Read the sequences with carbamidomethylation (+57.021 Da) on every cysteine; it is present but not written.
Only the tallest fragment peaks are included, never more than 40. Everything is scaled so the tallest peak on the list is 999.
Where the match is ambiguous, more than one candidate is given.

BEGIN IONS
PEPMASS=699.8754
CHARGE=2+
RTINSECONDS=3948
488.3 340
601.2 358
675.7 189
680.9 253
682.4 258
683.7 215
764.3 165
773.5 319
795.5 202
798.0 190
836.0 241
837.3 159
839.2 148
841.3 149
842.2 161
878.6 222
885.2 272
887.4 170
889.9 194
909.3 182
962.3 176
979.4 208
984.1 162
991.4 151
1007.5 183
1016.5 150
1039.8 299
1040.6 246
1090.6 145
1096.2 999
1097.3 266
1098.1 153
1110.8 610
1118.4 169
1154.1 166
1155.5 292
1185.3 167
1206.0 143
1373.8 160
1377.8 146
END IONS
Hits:
#1 PFFENYISILR, 85%
Molecular formula: C68H99N15O17 | Precursor mass error: +1.4 ppm | Share of listed intensity explained: 14% | Cleavages seen: 5 of 10 | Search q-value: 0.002 | Protein match: Keratin, type II cytoskeletal 1 (Krt1, P04104) | Residues: 237-247 | Protein's organism: Mus musculus | Observed mass: 1397.736 Da | Termini: one end was not made by the enzyme | Order not fixed by the main ion series: P1-F3, S8-R11
Ions assigned:
488.3  y4
601.2  y5
764.3  y6
878.6  y7
1007.5  y8

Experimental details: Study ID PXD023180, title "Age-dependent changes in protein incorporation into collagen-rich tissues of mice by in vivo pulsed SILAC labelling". The sample derives from Mus musculus. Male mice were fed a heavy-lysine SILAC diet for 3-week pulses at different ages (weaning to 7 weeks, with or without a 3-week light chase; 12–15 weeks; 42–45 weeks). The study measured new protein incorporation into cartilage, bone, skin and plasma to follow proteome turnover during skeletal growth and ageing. Sample conditions: treatment: pulsed SILAC heavy lysine diet. The proteins were cleaved with trypsin. Fragmented using CID. Fragment masses are of low resolution, good to about 0.5 m/z.